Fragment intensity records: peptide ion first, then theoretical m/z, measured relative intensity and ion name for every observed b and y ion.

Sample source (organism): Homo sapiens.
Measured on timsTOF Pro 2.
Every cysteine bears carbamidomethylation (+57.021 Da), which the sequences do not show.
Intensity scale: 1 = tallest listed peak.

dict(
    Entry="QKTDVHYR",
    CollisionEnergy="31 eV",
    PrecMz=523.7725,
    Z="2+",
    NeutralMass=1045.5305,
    peakList=[(790.38, 1.00, "y6"), (574.31, 0.92, "y4"), (475.24, 0.81, "y3"), (689.34, 0.50, "y5"), (338.18, 0.32, "y2"), (918.48, 0.23, "y7")]
)

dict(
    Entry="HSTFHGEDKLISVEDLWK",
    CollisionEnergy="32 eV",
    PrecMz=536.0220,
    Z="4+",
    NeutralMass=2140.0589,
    peakList=[(473.21, 1.00, "b4"), (326.15, 0.86, "b3"), (690.35, 0.80, "y5"), (610.27, 0.51, "b5"), (520.23, 0.47, "b9^2"), (848.40, 0.46, "b15^2"), (796.34, 0.41, "b7"), (333.19, 0.39, "y2"), (911.36, 0.32, "b8"), (398.67, 0.31, "b7^2"), (876.45, 0.31, "y7"), (334.15, 0.29, "b6^2"), (456.19, 0.28, "b8^2"), (305.64, 0.24, "b5^2"), (446.28, 0.24, "y3"), (576.78, 0.22, "b10^2")]
)

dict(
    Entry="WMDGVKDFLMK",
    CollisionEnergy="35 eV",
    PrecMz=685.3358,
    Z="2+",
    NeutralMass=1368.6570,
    peakList=[(318.13, 1.00, "b2"), (278.15, 0.75, "y2"), (433.15, 0.72, "b3"), (538.31, 0.65, "y4"), (1052.54, 0.54, "y9"), (937.52, 0.51, "y8"), (781.43, 0.49, "y6"), (1223.56, 0.48, "b10"), (391.24, 0.46, "y3"), (653.33, 0.45, "y5"), (1092.52, 0.28, "b9"), (979.43, 0.24, "b8"), (1183.58, 0.23, "y10")]
)

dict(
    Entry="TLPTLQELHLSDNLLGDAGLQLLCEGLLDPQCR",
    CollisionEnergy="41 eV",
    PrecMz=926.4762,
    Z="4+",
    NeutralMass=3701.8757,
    peakList=[(560.26, 1.00, "y4"), (675.29, 0.58, "y5"), (1228.67, 0.48, "b23^2"), (1087.52, 0.40, "y9"), (1064.53, 0.35, "y19^2"), (463.21, 0.29, "y3"), (958.48, 0.26, "y8"), (1247.55, 0.25, "y10"), (335.15, 0.23, "y2"), (1575.84, 0.17, "b14"), (788.37, 0.16, "y6"), (1172.13, 0.16, "b22^2"), (788.42, 0.15, "b14^2"), (930.99, 0.15, "b17^2"), (526.32, 0.09, "b5"), (901.46, 0.08, "y7"), (1360.63, 0.08, "y11"), (995.02, 0.07, "b19^2"), (1473.72, 0.07, "y12")]
)

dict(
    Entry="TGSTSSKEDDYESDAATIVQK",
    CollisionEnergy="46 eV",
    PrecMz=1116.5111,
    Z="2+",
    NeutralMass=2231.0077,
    peakList=[(730.45, 1.00, "y7"), (1008.41, 0.52, "b10"), (434.19, 0.45, "b5"), (649.32, 0.43, "b7"), (487.32, 0.36, "y4"), (374.24, 0.19, "y3"), (1502.58, 0.19, "b14"), (1583.71, 0.19, "y14")]
)